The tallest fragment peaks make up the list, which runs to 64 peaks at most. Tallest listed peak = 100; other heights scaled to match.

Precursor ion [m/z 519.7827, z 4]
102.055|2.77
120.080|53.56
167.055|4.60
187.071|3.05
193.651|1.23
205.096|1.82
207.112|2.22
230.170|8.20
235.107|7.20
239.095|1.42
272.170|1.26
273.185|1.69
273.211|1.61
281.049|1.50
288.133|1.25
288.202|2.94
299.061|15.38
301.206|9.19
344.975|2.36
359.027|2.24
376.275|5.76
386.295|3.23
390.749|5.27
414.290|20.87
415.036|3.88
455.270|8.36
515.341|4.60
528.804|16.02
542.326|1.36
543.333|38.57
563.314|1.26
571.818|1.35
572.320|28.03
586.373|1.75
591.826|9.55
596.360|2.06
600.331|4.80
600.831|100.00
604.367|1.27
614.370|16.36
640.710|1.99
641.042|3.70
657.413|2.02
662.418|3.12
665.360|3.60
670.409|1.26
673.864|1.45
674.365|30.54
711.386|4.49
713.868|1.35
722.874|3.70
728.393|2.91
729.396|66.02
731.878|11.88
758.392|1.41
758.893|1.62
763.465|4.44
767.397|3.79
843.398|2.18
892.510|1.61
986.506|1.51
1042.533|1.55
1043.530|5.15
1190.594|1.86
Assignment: (+229.16)-AIEADFGSFETFRK(+229.16), 99%
Mods: a TMT 6/10/11-plex tag on the N-terminus and a TMT 6/10/11-plex tag on K14
Theoretical neutral mass: 2075.1093 Da
Precursor error: -3.7 ppm
Intensity explained: 87%
Protein: Superoxide dismutase (CTHT_0019550, G0S339)
Protein's organism: Chaetomium thermophilum
Observed mass: 2075.102 Da
Assigned peaks:
102.055|2.77 <immonium E>
120.080|53.56 <immonium F>
167.055|4.60 <?>
187.071|3.05 <internal AD>
193.651|1.23 <?>
205.096|1.82 <internal FG>
207.112|2.22 <internal SF-CO>
230.170|8.20 <whole tag>
235.107|7.20 <internal SF>
239.095|1.42 <?>
272.170|1.26 <?>
273.185|1.69 <?>
273.211|1.61 <a1>
281.049|1.50 <?>
288.133|1.25 <?>
288.202|2.94 <?>
299.061|15.38 <?>
301.206|9.19 <b1>
344.975|2.36 <?>
359.027|2.24 <?>
376.275|5.76 <y1>
386.295|3.23 <a2>
390.749|5.27 <y4²⁺>
414.290|20.87 <b2>
415.036|3.88 <?>
455.270|8.36 <y5²⁺>
515.341|4.60 <a3>
528.804|16.02 <y6²⁺>
542.326|1.36 <?>
543.333|38.57 <b3>
563.314|1.26 <y7-H2O²⁺>
571.818|1.35 <?>
572.320|28.03 <y7²⁺>
586.373|1.75 <a4>
591.826|9.55 <y8-H2O²⁺>
596.360|2.06 <b4-H2O>
600.331|4.80 <?>
600.831|100.00 <y8²⁺>
604.367|1.27 <?>
614.370|16.36 <b4>
640.710|1.99 <?>
641.042|3.70 <?>
657.413|2.02 <?>
662.418|3.12 <y3-NH3>
665.360|3.60 <y9-H2O²⁺>
670.409|1.26 <?>
673.864|1.45 <?>
674.365|30.54 <y9²⁺>
711.386|4.49 <b5-H2O>
713.868|1.35 <?>
722.874|3.70 <y10-H2O²⁺>
728.393|2.91 <?>
729.396|66.02 <b5>
731.878|11.88 <y10²⁺>
758.392|1.41 <y11-H2O²⁺>
758.893|1.62 <y11-H2O²⁺ isotope>
763.465|4.44 <y4-NH3>
767.397|3.79 <y11²⁺>
843.398|2.18 <?>
892.510|1.61 <y5-NH3>
986.506|1.51 <?>
1042.533|1.55 <?>
1043.530|5.15 <?>
1190.594|1.86 <?>

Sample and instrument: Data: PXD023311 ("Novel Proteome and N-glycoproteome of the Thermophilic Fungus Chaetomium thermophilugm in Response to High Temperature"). The sample was prepared from Thermochaetoides thermophila. Experimental condition: strain: CGMCC 3.17990; material: mycelium; medium: CCM medium; time: 3 days growth; temperature: 30, 50 and 55 °C mixed in one TMT set; fraction: 7. Digestion protease: trypsin. Instrument: Q Exactive Plus (fragmentation by HCD).